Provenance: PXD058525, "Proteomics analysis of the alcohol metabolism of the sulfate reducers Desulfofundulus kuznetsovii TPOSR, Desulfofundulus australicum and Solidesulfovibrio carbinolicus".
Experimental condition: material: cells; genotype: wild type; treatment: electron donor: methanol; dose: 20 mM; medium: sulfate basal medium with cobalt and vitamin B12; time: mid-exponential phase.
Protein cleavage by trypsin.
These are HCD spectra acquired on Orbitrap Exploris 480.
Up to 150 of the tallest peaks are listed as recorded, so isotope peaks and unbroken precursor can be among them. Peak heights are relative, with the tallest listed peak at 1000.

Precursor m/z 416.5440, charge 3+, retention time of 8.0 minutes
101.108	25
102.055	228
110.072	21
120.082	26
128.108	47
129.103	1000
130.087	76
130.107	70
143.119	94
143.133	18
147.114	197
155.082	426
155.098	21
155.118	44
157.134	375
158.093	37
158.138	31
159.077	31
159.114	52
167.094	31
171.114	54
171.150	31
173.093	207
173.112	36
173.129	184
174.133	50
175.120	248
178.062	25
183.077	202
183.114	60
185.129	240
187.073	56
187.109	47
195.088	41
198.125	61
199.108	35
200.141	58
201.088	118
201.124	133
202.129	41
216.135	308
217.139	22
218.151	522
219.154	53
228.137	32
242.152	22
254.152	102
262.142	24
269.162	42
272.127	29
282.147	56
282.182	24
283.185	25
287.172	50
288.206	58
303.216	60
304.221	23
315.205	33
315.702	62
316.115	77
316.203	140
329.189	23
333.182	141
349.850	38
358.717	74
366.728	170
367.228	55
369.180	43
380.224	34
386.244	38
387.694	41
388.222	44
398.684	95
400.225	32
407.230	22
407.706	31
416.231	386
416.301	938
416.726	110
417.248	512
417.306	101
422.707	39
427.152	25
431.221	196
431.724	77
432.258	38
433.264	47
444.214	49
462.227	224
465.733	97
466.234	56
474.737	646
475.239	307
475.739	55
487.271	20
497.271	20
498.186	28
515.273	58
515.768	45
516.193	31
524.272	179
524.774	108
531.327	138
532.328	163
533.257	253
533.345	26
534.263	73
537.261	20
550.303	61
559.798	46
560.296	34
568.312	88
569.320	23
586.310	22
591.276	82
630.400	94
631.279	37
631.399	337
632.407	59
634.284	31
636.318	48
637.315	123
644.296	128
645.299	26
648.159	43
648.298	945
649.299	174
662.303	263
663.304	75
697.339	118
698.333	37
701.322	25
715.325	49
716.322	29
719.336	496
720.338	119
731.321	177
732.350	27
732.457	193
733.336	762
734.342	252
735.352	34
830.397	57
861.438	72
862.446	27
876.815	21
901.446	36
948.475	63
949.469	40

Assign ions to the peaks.
y1-H2O 129.103 | y7 733.336 | y9++ 474.737 | y2 218.151 | y9++ iso1 475.239 | y6 662.303 | y5 533.257 | y7 iso1 734.342 | a1 102.055 | y4 462.227 | a2 173.093 | b2-H2O 183.077 | y1 147.114 | y8++ 431.221 | y10++ 524.272 | y3 333.182 | y2-NH3 201.124 | y6-H2O 644.296 | b2 201.088 | y10++ iso1 524.774 | y9-H2O++ 465.733 | b6-H2O 568.312 | internal AED 316.115 | y8++ iso1 431.724 | y1-NH3 130.087 | y6 iso1 663.304 | y5 iso1 534.263 | y8 861.438 | y1-H2O iso1 130.107 | y9 948.475 | y10-H2O++ 515.273 | y2-H2O 200.141 | b3-H2O 282.147 | y9-H2O++ iso1 466.234 | y9++ iso2 475.739 | y2 iso1 219.154 | internal SKA 287.172 | y4-H2O 444.214 | y7-H2O 715.325 | y11++ 559.798 | y10-NH3++ 515.768 | b4-H2O 369.180 | internal SKA-H2O 269.162 | y2-NH3 iso1 202.129 | y8-NH3++ 422.707 | internal AVSK 386.244 | y10+++ 349.850 | b7-NH3 698.333 | y11++ iso1 560.296 | y7 iso2 735.352 | internal VSK 315.205 | y3++ 167.094 | internal AEA 272.127 | y7-H2O iso1 716.322 | y8 iso1 862.446 | y6-H2O iso1 645.299 | Imm-K 101.108 | b6-H2O iso1 569.320 | b5-H2O 497.271

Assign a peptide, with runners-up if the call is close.
EAVSKAEAEDAK
Match confidence: 99%
Not ruled out: nothing close